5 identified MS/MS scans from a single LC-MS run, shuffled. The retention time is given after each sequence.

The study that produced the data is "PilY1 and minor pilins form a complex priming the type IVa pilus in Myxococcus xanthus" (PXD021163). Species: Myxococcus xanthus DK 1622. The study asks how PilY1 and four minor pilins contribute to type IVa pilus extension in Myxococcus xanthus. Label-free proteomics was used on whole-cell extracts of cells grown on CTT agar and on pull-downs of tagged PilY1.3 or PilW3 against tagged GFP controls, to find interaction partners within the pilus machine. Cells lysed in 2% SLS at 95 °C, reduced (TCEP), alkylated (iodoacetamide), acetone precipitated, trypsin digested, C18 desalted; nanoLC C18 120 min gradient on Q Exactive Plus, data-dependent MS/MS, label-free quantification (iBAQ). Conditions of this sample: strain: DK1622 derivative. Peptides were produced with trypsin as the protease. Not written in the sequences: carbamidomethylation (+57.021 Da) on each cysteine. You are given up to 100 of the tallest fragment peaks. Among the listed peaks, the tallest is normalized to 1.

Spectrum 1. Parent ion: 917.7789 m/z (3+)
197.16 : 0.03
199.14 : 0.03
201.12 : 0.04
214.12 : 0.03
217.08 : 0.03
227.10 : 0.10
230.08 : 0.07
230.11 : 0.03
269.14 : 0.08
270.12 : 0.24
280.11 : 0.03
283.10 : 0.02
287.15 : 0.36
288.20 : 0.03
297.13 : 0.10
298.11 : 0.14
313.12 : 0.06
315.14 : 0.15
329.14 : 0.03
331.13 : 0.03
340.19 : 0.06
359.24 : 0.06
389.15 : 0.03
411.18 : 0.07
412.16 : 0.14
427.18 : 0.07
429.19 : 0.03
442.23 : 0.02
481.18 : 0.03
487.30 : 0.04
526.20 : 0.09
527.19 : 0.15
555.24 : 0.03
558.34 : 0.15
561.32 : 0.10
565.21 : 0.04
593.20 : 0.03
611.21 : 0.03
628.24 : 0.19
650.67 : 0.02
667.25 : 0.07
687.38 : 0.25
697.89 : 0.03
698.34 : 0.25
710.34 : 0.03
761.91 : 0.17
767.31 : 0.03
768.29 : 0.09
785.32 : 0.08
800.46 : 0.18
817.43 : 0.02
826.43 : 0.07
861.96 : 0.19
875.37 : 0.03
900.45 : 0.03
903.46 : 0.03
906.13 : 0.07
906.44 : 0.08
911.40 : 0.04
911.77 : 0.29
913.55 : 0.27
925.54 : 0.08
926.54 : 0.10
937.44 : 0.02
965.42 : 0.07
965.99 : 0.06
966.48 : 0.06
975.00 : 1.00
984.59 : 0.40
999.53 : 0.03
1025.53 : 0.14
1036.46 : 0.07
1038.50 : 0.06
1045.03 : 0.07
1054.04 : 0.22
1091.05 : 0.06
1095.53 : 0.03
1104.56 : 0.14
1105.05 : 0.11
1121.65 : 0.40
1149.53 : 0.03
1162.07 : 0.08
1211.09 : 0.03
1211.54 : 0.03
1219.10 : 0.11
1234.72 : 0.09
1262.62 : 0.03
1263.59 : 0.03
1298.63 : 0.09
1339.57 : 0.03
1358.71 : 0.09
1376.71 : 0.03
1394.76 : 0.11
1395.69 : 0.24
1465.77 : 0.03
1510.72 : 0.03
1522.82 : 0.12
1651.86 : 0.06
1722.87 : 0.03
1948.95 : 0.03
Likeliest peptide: QWNDTGTPEAEGACLHALIEAQALR
Probability correct: 99%
Also possible: none found
Assigned peaks: 288.20: y2; 359.24: y3; 487.30: y4; 558.34: y5; 687.38: y6; 800.46: y7; 913.55: y8; 984.59: y9; 1121.65: y10; 561.32: y10²⁺; 1234.72: y11; 1394.76: y12; 697.89: y12²⁺; 1465.77: y13; 1522.82: y14; 761.91: y14²⁺; 1651.86: y15; 826.43: y15²⁺; 1722.87: y16; 861.96: y16²⁺; 1948.95: y18; 975.00: y18²⁺; 1025.53: y19²⁺; 1054.04: y20²⁺; 1104.56: y21²⁺; 1162.07: y22²⁺; 1219.10: y23²⁺; 315.14: b2; 429.19: b3; 817.43: y15-H2O²⁺; 965.99: y18-H2O²⁺; 966.48: y18-NH3²⁺; 1045.03: y20-H2O²⁺; 1095.53: y21-H2O²⁺; 297.13: b2-H2O; 298.11: b2-NH3; 411.18: b3-H2O; 412.16: b3-NH3; 526.20: b4-H2O; 527.19: b4-NH3; 628.24: b5-NH3; 785.32: b7-H2O; 1339.57: b13-H2O; 875.37: b16-H2O²⁺; 287.15: a2; 911.77: prec-H2O³⁺; 217.08: internal-DT; 227.10: internal-PE; 230.08: internal-ND; 313.12: internal-NDT-H2O; 329.14: internal-EAQ; 331.13: internal-NDT; 427.18: internal-PEAE; 442.23: internal-IEAQ
Likely also present: AAMDALTQTLVKDPPYGATVTFEGEK/3 at m/z 918.46, with 389.15: b4; 710.34: y6; 1298.63: y12; 1510.72: y14
Recorded at 82.4 min

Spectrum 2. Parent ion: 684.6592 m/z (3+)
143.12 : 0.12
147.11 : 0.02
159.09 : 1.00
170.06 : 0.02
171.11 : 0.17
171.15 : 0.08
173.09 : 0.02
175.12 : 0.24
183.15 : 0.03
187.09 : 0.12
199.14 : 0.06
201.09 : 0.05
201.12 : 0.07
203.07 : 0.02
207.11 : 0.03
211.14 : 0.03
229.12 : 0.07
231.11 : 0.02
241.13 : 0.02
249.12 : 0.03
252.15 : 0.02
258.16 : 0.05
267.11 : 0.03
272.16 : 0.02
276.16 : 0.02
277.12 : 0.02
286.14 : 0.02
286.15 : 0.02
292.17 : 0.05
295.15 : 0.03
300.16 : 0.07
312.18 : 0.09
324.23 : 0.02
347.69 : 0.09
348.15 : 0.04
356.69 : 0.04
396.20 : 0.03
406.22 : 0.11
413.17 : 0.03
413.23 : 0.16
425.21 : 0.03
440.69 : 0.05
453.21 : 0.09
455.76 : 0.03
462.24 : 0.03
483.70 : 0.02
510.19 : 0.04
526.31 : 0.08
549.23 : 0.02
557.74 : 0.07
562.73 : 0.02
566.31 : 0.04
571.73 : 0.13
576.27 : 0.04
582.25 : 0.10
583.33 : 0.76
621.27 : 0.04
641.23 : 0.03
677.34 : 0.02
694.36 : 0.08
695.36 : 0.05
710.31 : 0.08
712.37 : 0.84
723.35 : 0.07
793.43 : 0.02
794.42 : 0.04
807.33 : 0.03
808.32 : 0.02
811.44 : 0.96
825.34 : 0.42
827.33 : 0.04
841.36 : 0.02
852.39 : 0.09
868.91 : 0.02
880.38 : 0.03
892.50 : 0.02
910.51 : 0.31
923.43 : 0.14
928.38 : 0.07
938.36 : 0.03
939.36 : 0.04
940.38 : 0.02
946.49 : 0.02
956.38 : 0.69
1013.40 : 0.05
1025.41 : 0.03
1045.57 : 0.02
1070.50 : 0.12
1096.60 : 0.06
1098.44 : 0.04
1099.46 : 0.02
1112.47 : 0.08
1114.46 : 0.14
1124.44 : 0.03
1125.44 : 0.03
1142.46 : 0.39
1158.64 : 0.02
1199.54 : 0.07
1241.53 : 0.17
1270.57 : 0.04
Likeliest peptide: DSLHEQDMWVVEGLTHR
Probability correct: 99%
Also possible: none found
Assigned peaks: 175.12: y1; 312.18: y2; 413.23: y3; 207.11: y3²⁺; 526.31: y4; 583.33: y5; 292.17: y5²⁺; 712.37: y6; 356.69: y6²⁺; 811.44: y7; 406.22: y7²⁺; 910.51: y8; 455.76: y8²⁺; 868.91: y14²⁺; 203.07: b2; 453.21: b4; 582.25: b5; 710.31: b6; 825.34: b7; 413.17: b7²⁺; 956.38: b8; 1142.46: b9; 571.73: b9²⁺; 1241.53: b10; 621.27: b10²⁺; 295.15: y2-NH3; 396.20: y3-NH3; 566.31: y5-NH3; 694.36: y6-H2O; 347.69: y6-H2O²⁺; 793.43: y7-H2O; 892.50: y8-H2O; 807.33: b7-H2O; 938.36: b8-H2O; 1124.44: b9-H2O; 1125.44: b9-NH3; 562.73: b9-H2O²⁺; 425.21: a4; 928.38: a8; 1114.46: a9; 171.15: internal-VV-CO; 199.14: internal-VV; 201.12: internal-SL; 229.12: internal-VE; 267.11: internal-HE; 272.16: internal-GLT; 286.14: internal-VEG; 286.15: internal-WV; 510.19: internal-HEQD; 159.09: immonium W; 939.36: b8-H2O isotope
Likely also present: VAEFAEFNWEK/2 at m/z 685.33, with 147.11: y1; 171.11: b2; 276.16: y2; 300.16: b3; 462.24: y3; 576.27: y4; 723.35: y5; 852.39: y6; 923.43: y7; 1070.50: y8; 1199.54: y9; 1270.57: y10
Recorded at 69.0 min

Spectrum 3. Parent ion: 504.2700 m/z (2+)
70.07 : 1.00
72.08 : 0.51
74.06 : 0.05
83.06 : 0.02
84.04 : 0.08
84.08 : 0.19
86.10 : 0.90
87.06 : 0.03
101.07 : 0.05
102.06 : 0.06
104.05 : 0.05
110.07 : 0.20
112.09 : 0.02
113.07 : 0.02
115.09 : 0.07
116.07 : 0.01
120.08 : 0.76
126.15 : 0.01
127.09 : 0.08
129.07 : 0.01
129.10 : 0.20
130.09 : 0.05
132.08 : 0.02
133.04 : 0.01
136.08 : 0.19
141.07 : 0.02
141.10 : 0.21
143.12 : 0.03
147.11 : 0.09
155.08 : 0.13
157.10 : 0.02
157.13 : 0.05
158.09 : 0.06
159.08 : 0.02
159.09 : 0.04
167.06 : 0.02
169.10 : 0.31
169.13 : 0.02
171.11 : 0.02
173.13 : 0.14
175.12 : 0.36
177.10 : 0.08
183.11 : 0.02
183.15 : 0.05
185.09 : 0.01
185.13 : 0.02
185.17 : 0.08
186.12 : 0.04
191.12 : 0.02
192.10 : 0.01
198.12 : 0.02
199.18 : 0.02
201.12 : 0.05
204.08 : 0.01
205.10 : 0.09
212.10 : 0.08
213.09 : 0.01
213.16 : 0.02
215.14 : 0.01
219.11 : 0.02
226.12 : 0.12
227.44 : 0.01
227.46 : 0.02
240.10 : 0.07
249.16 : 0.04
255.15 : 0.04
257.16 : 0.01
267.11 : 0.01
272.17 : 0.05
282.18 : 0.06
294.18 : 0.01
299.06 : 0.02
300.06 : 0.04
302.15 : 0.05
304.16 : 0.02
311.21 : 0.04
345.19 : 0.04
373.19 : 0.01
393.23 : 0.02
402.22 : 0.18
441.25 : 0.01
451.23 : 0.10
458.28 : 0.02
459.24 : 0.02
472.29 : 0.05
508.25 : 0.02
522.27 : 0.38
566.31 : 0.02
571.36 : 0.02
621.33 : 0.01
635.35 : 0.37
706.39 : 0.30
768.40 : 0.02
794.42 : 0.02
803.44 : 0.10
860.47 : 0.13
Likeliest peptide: FGPALAFER
Probability correct: 99%
Also possible: none found
Assigned peaks: 175.12: y1; 304.16: y2; 451.23: y3; 522.27: y4; 635.35: y5; 706.39: y6; 803.44: y7; 402.22: y7²⁺; 860.47: y8; 205.10: b2; 302.15: b3; 373.19: b4; 158.09: y1-NH3; 345.19: y6-NH3²⁺; 177.10: a2; 127.09: internal-GP-CO; 141.10: internal-PA-CO; 155.08: internal-GP; 157.13: internal-AL-CO; 169.10: internal-PA; 185.13: internal-AL; 191.12: internal-AF-CO; 219.11: internal-AF; 226.12: internal-GPA; 282.18: internal-PAL; 70.07: immonium P; 84.04: immonium E-H2O; 86.10: immonium L/I; 102.06: immonium E; 112.09: immonium R-NH3; 120.08: immonium F
Recorded at 59.3 min

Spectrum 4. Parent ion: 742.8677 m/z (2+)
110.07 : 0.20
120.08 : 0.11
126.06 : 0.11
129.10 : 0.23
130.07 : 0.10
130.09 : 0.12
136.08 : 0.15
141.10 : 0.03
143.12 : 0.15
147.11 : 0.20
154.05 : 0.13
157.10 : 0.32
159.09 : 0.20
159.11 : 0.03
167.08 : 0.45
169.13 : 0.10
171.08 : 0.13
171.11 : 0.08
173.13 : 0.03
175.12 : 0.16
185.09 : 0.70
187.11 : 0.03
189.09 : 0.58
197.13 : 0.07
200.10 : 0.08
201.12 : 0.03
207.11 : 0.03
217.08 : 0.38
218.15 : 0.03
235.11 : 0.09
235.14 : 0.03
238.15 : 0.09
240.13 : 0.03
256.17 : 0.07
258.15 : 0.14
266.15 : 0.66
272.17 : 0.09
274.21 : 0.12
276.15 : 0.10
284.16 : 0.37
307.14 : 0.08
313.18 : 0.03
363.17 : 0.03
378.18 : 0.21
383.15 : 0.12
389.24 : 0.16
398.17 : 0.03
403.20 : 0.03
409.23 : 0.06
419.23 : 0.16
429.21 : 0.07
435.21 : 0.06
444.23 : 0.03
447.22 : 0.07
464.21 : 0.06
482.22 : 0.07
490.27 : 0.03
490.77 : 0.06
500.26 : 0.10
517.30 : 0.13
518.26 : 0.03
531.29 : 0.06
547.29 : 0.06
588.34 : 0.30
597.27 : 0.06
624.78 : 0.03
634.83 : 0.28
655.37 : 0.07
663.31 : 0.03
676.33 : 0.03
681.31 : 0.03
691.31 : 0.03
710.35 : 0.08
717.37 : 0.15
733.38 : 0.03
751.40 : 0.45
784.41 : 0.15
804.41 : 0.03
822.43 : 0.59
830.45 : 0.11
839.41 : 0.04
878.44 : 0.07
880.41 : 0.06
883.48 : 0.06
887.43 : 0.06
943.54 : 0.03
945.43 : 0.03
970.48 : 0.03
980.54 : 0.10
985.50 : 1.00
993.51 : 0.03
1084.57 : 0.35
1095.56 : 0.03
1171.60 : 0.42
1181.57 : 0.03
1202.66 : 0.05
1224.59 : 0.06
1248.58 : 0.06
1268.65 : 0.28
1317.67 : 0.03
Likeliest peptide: SEPSVYAYAQLEK
Probability correct: 99%
Also possible: none found
Assigned peaks: 147.11: y1; 276.15: y2; 389.24: y3; 517.30: y4; 588.34: y5; 751.40: y6; 822.43: y7; 985.50: y8; 1084.57: y9; 1171.60: y10; 1268.65: y11; 634.83: y11²⁺; 217.08: b2; 129.10: y1-H2O; 130.09: y1-NH3; 258.15: y2-H2O; 383.15: b4-H2O; 482.22: b5-H2O; 189.09: a2; 157.10: internal-PS-CO; 159.11: internal-SV-CO; 167.08: internal-PS-H2O; 185.09: internal-PS; 187.11: internal-SV; 200.10: internal-AQ; 207.11: internal-YA-CO; 235.11: internal-YA; 266.15: internal-PSV-H2O; 284.16: internal-PSV; 363.17: internal-YAQ; 398.17: internal-YAY; 447.22: internal-PSVY; 518.26: internal-PSVYA; 136.08: immonium Y
Recorded at 53.8 min

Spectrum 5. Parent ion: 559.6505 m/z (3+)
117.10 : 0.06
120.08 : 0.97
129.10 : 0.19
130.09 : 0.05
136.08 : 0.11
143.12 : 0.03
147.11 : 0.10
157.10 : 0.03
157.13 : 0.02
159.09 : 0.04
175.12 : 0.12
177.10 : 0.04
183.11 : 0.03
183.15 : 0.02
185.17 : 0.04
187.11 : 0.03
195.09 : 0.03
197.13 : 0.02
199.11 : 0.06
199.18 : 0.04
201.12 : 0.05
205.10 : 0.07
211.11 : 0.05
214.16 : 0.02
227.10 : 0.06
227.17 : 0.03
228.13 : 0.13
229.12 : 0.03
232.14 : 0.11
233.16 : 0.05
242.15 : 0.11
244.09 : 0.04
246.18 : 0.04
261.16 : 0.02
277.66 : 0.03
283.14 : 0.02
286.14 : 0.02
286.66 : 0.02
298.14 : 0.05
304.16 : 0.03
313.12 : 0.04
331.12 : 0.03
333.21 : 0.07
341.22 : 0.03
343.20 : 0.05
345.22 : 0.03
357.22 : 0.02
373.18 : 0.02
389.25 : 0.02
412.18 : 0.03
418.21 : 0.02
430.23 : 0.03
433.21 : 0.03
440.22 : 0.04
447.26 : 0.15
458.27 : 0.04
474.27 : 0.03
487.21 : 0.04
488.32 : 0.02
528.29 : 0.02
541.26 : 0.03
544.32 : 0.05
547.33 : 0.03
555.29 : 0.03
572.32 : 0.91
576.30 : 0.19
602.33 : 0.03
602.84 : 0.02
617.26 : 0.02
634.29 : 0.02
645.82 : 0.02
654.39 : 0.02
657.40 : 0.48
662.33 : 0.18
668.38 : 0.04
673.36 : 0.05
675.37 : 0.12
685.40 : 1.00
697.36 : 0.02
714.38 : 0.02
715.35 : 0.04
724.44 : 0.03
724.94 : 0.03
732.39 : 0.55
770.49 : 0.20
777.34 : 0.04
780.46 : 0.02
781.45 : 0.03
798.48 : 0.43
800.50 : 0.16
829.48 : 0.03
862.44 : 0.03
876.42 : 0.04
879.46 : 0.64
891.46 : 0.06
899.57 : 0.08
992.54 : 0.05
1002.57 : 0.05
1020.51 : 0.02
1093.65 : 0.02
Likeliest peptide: RISTNLLFGVENSVK
Probability correct: 99%
Also possible: none found
Assigned peaks: 147.11: y1; 246.18: y2; 333.21: y3; 447.26: y4; 576.30: y5; 675.37: y6; 732.39: y7; 879.46: y8; 992.54: y9; 357.22: b3; 458.27: b4; 572.32: b5; 286.66: b5²⁺; 685.40: b6; 343.20: b6²⁺; 798.48: b7; 1002.57: b9; 129.10: y1-H2O; 130.09: y1-NH3; 430.23: y4-NH3; 714.38: y7-H2O; 862.44: y8-NH3; 555.29: b5-NH3; 277.66: b5-H2O²⁺; 781.45: b7-NH3; 544.32: a5; 657.40: a6; 770.49: a7; 157.10: internal-GV; 177.10: internal-FG-CO; 183.11: internal-IS-H2O; 187.11: internal-SV; 199.18: internal-LL-CO; 201.12: internal-IS; 205.10: internal-FG; 211.11: internal-VE-H2O; 227.17: internal-LL; 229.12: internal-VE; 233.16: internal-LF-CO; 244.09: internal-EN; 261.16: internal-LF; 286.14: internal-GVE; 304.16: internal-FGV; 313.12: internal-ENS-H2O; 331.12: internal-ENS; 433.21: internal-FGVE; 120.08: immonium F
Likely also present: VQLLQGHVGAAIVTLR/3 at m/z 559.01, with 175.12: y1; 228.13: b2; 341.22: b3; 389.25: y3; 488.32: y4; 800.50: y8; 899.57: y9; 1093.65: y11
Recorded at 68.2 min